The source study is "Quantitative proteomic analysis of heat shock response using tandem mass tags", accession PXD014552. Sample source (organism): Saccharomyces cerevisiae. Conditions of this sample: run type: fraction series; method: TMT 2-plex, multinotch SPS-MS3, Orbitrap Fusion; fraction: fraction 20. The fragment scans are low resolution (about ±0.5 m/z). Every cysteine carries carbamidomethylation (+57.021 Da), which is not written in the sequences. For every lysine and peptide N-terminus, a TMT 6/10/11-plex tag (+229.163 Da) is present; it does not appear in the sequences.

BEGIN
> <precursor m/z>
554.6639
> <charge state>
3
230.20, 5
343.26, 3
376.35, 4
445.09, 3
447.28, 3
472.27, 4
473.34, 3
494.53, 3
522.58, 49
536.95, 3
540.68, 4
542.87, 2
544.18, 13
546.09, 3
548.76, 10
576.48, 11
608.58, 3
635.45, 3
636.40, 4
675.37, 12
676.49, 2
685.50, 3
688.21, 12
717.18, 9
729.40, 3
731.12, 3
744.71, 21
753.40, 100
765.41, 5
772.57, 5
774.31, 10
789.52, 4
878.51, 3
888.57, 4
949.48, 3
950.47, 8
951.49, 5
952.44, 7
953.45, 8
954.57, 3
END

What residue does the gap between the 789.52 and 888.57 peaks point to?
A gap of 99.05 fits valine (V), residue mass 99.07.

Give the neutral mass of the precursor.
1660.970 Da [(m/z − 1.00728) × 3].

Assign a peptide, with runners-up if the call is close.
{"GCEVVVSGKLR": 0.99}

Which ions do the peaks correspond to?
447.28 [b2+], 494.53 [y7++], 544.18 [y8++], 548.76 [prec-H2O+++], 608.58 [y9++], 675.37 [b4+], 676.49 [b4+ M+1], 685.50 [y4-NH3+], 688.21 [b9++ or y10++], 744.71 [b10++], 774.31 [b5+], 789.52 [y5+], 888.57 [y6+]